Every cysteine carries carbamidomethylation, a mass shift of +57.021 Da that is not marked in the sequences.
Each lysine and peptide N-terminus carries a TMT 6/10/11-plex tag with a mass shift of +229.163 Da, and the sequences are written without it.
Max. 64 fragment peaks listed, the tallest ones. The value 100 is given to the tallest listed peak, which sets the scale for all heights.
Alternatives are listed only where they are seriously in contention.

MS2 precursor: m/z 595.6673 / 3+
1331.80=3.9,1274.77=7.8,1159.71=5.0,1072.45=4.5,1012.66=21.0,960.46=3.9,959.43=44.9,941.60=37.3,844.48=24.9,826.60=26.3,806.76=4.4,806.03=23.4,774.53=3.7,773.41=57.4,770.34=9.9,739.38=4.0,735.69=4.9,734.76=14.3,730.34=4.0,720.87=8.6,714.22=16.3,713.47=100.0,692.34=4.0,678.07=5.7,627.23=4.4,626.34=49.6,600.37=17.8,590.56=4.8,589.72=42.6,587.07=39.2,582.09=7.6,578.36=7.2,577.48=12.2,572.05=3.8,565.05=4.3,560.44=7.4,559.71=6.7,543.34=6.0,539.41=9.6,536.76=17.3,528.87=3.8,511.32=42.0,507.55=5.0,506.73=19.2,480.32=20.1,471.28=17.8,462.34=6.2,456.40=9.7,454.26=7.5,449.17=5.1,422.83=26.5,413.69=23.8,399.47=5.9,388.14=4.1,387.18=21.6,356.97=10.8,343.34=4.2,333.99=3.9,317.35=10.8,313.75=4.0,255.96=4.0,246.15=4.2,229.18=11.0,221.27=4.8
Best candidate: LLSGLLDAFDGHAAR
Conf.: 0.99
Mass error: +1.0 ppm | Cleavages seen: 14 of 14 | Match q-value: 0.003 | Neutral mass: 1783.980 Da
Peaks accounted for:
* 713.47 = b5
* 773.41 = y7
* 626.34 = y6
* 959.43 = y9
* 589.72 = parent-H2O 3+
* 511.32 = y5
* 941.60 = b7
* 422.83 = y8 2+
* 826.60 = b6
* 844.48 = y8
* 413.69 = y8-H2O 2+ or b6 2+
* 806.03 = b14 2+
* 387.18 = y7 2+
* 1012.66 = b8
* 480.32 = y9 2+
* 506.73 = b8 2+
* 471.28 = b7 2+ or y9-H2O 2+
* 600.37 = b4
* 536.76 = y10 2+
* 734.76 = b12 2+
* 229.18 = y2-NH3
* 317.35 = y3
* 770.34 = b13 2+
* 456.40 = b2
* 1274.77 = b10
* 454.26 = y4
* 462.34 = b7-H2O 2+
* 543.34 = b3
* 1159.71 = b9
* 1072.45 = y10
* 627.23 = y6 isotope
* 246.15 = y2
* 343.34 = b1
* 313.75 = y6 2+
* 1331.80 = b11
* 960.46 = y9 isotope
* 774.53 = y7 isotope

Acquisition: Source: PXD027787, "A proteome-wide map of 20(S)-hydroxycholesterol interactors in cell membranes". Sample: Mus musculus. Recorded for this sample: strain: NIH3T3; material: cell lysate; extract: biotinylated 20(S)-hydroxycholesterol probe pulldown; method: TMT6plex labelling, real-time search. Proteolysis was carried out with trypsin. Fragmentation type: CID. Fragment m/z values are accurate only to about 0.5.